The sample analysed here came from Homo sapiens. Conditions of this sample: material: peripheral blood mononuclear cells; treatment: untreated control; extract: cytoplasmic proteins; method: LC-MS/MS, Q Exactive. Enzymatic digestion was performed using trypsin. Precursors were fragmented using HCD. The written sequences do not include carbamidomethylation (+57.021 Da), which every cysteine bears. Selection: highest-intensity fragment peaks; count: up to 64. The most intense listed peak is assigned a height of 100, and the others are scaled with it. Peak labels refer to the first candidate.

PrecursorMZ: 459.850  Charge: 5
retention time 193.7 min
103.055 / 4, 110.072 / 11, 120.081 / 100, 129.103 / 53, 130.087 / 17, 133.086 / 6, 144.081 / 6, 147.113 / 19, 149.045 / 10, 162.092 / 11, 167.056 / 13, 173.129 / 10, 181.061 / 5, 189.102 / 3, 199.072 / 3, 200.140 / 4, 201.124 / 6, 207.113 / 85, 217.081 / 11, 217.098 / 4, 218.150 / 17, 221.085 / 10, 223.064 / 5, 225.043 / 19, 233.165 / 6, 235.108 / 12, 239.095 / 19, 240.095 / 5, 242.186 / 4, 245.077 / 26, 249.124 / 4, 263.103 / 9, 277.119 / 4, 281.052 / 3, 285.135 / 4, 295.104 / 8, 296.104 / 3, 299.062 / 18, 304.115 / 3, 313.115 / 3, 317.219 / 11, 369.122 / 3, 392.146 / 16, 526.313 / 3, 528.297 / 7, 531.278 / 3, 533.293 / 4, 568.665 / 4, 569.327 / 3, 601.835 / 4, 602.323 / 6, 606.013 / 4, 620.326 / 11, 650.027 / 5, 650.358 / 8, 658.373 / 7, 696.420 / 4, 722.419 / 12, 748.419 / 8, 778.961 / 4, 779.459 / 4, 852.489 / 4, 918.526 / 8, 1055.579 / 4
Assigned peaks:
ion	m/z
y1	147.113
y2	218.150
y3	317.219
y5	533.293
y6	620.326
y7	748.419
y9	918.526
y10	1055.579
y10^2+	528.297
y11^2+	601.835
y12^2+	658.373
y13^2+	722.419
y14^2+	778.961
y15^2+	852.489
y15^3+	568.665
y17^3+	650.027
b2	201.124
y1-H2O	129.103
y1-NH3	130.087
y2-H2O	200.140
a2	173.129
STD internal	304.115
FDE internal	392.146
KIFH internal	526.313
imm H	110.072
imm F	120.081
y17^3+ M+1	650.358
y14^2+ M+1	779.459
Best hit: ISFDEFIKIFHGLKSTDVAK - probable, 90%
Elemental formula: C108H167N25O30 | Calculated mass: 2294.2311 Da | Explained intensity: 51% | Cleavages seen: 15 of 19 | Measured neutral mass: 2294.214 Da